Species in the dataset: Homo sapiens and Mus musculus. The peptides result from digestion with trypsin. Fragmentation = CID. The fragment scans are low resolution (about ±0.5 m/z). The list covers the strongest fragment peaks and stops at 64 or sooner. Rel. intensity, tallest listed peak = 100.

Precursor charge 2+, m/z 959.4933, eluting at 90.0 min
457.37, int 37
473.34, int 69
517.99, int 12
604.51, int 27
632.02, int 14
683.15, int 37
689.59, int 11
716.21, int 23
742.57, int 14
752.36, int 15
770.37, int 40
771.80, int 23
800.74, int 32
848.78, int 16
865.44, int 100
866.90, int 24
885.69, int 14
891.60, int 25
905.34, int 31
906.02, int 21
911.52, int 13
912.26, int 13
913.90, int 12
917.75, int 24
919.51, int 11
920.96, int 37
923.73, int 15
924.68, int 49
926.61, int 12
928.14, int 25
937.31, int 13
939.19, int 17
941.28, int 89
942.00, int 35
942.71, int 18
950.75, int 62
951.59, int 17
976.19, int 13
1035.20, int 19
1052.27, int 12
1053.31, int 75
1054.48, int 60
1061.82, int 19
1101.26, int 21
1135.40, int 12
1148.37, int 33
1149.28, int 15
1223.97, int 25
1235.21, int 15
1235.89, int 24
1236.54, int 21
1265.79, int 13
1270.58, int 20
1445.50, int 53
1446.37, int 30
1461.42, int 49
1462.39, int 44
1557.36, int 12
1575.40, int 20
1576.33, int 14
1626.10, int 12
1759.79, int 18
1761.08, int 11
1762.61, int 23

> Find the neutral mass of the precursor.
(m/z − 1.00728) × 2 = 1916.972 Da.

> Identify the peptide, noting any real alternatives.
[+229.1629]-INPESPADTC[+57.0215]MPK[+229.1629] 99%

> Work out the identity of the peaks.
457.37 b2, 473.34 y2, 604.51 y3, 683.15 b4 or y10++, 752.36 b5-H2O, 770.37 b5, 865.44 y5, 950.75 precursor-H2O++, 1053.31 b8, 1054.48 b8 iso1, 1148.37 y8, 1149.28 y8 iso1, 1445.50 b11, 1446.37 b11 iso1, 1461.42 y11, 1462.39 y11 iso1